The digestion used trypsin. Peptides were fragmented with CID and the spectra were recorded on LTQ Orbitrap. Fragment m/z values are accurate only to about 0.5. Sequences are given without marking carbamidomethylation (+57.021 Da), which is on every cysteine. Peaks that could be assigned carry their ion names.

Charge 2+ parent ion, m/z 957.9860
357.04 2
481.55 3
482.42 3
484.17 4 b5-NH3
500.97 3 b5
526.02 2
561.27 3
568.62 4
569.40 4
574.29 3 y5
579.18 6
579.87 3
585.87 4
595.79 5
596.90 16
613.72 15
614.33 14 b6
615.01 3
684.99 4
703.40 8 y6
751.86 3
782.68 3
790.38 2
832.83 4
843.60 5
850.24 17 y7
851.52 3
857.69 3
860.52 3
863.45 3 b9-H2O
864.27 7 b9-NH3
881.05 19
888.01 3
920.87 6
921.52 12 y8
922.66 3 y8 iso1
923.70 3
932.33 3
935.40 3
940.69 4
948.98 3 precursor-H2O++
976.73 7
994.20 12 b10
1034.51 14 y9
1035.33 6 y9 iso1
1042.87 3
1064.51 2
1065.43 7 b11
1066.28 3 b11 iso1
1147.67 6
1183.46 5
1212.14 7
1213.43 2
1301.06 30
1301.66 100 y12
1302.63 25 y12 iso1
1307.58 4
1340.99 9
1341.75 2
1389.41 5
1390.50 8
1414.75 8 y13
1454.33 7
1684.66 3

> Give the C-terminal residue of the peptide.
Arginine [R].

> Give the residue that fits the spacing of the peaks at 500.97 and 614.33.
The distance between the peaks is 113.36, which fits the residue mass of leucine or isoleucine (L/I), 113.08.

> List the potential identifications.
- AADNEIPAVIAFELNDGR, very high

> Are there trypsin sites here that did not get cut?
No, none.